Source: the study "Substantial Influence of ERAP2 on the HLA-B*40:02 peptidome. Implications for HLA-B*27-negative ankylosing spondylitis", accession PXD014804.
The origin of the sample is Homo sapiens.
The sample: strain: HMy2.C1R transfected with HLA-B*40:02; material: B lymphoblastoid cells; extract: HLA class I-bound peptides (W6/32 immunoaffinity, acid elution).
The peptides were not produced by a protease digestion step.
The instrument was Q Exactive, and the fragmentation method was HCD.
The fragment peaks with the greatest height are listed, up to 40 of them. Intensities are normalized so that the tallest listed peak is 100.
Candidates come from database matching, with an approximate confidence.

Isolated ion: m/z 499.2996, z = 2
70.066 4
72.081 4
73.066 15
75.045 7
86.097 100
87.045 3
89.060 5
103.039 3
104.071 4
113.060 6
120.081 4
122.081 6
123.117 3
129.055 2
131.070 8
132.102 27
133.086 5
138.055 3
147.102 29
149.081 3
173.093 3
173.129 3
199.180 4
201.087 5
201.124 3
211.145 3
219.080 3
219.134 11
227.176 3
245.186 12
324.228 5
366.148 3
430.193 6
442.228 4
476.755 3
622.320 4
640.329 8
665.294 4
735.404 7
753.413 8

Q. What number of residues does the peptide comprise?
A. 9 amino acid residues.

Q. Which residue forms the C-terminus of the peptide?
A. L/I = leucine or isoleucine.

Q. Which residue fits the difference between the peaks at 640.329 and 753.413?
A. It works out to 113.084, which fits leucine or isoleucine (L/I) (residue mass 113.084).

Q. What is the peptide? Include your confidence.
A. AEQTPILLL
Match confidence: 99%

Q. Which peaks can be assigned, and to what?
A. 132.102 y(1) | 245.186 y(2) | 201.087 b(2) | 430.193 b(4) | 640.329 b(6) | 753.413 b(7) | 227.176 y(2)-18 | 622.320 b(6)-18 | 735.404 b(7)-18 | 173.093 a(2) | 211.145 PI internal | 324.228 PIL internal | 70.066 imm(P) | 86.097 imm(L/I)

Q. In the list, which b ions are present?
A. b2, b4, b6 and b7.